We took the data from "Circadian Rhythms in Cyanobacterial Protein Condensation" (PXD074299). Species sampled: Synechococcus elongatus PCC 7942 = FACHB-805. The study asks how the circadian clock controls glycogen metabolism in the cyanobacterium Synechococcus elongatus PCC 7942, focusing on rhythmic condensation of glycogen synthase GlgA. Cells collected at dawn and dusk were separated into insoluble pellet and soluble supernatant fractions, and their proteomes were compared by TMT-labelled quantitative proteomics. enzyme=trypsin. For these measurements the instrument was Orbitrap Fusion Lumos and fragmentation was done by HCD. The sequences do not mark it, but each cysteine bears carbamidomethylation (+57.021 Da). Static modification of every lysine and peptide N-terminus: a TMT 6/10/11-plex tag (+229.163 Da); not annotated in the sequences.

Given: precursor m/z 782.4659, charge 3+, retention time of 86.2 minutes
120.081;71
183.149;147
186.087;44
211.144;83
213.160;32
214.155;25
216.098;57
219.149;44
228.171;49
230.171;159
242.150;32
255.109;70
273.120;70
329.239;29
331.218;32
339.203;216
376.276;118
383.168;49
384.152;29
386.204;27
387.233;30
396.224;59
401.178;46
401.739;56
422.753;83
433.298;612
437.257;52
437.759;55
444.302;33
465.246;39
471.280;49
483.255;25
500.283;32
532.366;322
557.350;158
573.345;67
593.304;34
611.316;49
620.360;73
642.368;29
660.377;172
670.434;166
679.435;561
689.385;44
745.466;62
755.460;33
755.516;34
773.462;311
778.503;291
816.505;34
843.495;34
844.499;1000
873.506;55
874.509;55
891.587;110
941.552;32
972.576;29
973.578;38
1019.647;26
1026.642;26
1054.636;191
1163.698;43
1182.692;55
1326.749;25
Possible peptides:
  TIESLAPIQGSQLVFVGK (0.99)
Monoisotopic mass: 2344.3772 Da
Error: -0.6 ppm
Matched intensity: 80%
Bonds covered: 16 of 17
From protein: DUF3598 domain-containing protein (Synpcc7942_0574, Q31QR3)
Residues: 187-204
Measured neutral mass: 2344.376 Da
Labelled peaks: 120.081 [immonium F], 183.149 [internal PI-CO], 186.087 [internal QG], 211.144 [internal PI], 213.160 [internal LV], 214.155 [internal IQ-CO], 216.098 [internal SQ], 230.171 [whole tag], 242.150 [internal IQ], 255.109 [internal QGS-H2O], 273.120 [internal QGS], 331.218 [b1+], 339.203 [internal PIQ], 376.276 [y1+], 386.204 [internal IQGS], 396.224 [internal PIQG], 401.178 [internal QGSQ], 433.298 [y2+], 444.302 [b2+], 483.255 [internal PIQGS], 532.366 [y3+], 573.345 [b3+], 611.316 [internal PIQGSQ], 642.368 [b4-H2O+], 660.377 [b4+], 679.435 [y4+], 745.466 [a5+], 773.462 [b5+], 778.503 [y5+], 816.505 [a6+], 844.499 [b6+], 891.587 [y6+], 941.552 [b7+], 1019.647 [y7+], 1026.642 [a8+], 1054.636 [b8+], 1163.698 [y9+], 1182.692 [b9+], 1326.749 [b11+]